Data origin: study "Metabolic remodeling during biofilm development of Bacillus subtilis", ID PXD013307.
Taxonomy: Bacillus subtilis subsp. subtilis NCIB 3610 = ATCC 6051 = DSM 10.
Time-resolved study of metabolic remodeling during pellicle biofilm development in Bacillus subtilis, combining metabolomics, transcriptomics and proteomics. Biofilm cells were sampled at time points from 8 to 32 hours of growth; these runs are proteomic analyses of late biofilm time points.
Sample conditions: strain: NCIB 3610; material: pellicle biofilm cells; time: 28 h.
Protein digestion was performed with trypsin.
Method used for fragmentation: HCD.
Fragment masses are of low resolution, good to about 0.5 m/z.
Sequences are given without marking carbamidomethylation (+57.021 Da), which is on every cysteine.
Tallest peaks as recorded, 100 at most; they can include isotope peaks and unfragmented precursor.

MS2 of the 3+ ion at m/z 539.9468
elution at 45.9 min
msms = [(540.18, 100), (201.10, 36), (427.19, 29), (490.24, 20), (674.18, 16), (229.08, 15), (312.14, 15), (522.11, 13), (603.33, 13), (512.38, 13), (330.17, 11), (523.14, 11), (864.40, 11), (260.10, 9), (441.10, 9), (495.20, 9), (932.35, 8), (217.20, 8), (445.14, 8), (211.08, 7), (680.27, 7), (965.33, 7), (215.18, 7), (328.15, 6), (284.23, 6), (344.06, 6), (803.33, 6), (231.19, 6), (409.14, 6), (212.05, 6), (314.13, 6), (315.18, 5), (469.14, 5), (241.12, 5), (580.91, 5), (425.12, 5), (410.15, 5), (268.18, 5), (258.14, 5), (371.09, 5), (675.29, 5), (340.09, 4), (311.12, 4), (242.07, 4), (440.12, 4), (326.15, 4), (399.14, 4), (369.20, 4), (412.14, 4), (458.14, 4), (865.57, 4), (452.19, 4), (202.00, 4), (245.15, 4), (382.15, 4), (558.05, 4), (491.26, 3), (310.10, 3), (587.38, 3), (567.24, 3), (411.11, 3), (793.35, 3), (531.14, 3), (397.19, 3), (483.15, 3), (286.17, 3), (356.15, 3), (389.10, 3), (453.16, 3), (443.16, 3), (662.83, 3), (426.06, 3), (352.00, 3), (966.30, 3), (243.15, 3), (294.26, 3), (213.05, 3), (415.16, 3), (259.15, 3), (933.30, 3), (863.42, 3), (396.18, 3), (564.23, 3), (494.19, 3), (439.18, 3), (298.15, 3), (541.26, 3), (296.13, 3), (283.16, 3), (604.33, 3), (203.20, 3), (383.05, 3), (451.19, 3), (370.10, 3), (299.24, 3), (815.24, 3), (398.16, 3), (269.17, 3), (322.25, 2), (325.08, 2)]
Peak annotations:
y(2)+ 260.10
y(3)+ 389.10
y(4)+ 490.24
y(5)+ 603.33
y(6)+ 674.18
y(7)+ 803.33
y(8)+ 932.35
y(10)++ 587.38
b(2)+ 229.08
b(3)+ 344.06
b(4)+ 445.14
b(7)+ 815.24
b(2)-H2O+ 211.08
b(4)-H2O+ 427.19
a(2)+ 201.10
y(4)+ M+1 491.26
y(5)+ M+1 604.33
y(6)+ M+1 675.29
y(8)+ M+1 933.30
Ranked matches:
* DIDTLQEEAITEIK | 99%
Modified residues: none; Source protein: Protein YwqH (ywqH, P96720); Neutral mass: 1616.819 Da; Residues whose order the peaks leave open: D1-I2, L5-Q6, I13-K14